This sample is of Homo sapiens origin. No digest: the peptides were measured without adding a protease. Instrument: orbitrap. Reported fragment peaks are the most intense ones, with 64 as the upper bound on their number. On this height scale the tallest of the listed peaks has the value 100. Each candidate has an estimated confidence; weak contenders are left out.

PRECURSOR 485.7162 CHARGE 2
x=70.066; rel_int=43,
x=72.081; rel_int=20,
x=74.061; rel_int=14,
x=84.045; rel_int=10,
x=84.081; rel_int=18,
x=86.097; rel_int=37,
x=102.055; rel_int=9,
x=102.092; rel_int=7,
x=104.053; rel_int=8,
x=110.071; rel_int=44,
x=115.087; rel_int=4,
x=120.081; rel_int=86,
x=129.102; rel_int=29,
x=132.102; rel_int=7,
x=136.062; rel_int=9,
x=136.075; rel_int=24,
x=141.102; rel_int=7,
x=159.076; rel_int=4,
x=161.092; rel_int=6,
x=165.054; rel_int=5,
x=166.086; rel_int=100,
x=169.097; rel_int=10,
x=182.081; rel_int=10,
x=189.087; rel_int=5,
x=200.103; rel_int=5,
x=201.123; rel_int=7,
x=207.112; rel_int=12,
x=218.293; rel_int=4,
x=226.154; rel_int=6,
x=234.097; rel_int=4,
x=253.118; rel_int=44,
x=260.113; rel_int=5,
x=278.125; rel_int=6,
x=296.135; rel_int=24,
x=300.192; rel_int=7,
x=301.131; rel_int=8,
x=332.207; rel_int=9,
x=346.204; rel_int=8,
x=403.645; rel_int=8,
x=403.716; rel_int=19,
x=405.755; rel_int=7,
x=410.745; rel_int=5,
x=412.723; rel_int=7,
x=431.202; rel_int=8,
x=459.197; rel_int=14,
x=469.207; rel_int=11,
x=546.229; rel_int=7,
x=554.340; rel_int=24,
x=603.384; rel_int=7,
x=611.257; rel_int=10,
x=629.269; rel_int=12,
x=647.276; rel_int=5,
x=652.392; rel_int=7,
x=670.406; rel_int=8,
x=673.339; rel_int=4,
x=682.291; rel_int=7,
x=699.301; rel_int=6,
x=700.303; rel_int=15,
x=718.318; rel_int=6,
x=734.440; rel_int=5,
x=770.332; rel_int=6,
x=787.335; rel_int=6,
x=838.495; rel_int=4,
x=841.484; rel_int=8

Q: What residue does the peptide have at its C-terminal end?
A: The residue is phenylalanine (F).

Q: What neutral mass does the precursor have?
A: 969.418 Da, found by subtracting 1.00728 from the m/z and multiplying the difference by 2.

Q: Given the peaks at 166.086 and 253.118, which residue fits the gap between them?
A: Delta = 87.032; match: serine (S) (residue mass 87.032).

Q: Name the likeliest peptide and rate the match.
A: GTHYSTASF
ID confidence: very strong, 99%

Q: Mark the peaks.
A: 166.086 [y1], 253.118 [y2], 159.076 [b2], 296.135 [b3], 459.197 [b4], 546.229 [b5], 647.276 [b6], 718.318 [b7], 278.125 [b3-H2O], 629.269 [b6-H2O], 700.303 [b7-H2O], 787.335 [b8-H2O], 431.202 [a4], 161.092 [internal ST-CO], 189.087 [internal ST], 301.131 [internal HY], 74.061 [imm. T], 110.071 [imm. H], 120.081 [imm. F], 136.075 [imm. Y]

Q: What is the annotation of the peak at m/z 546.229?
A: The peak at m/z 546.229 comes from b5, that is, the first 5 residues (GTHYS), charge 1+.

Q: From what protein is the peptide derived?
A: Lipopolysaccharide-responsive and beige-like anchor protein (LRBA, P50851), residues 2302 to 2310.

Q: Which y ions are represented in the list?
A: y1 and y2.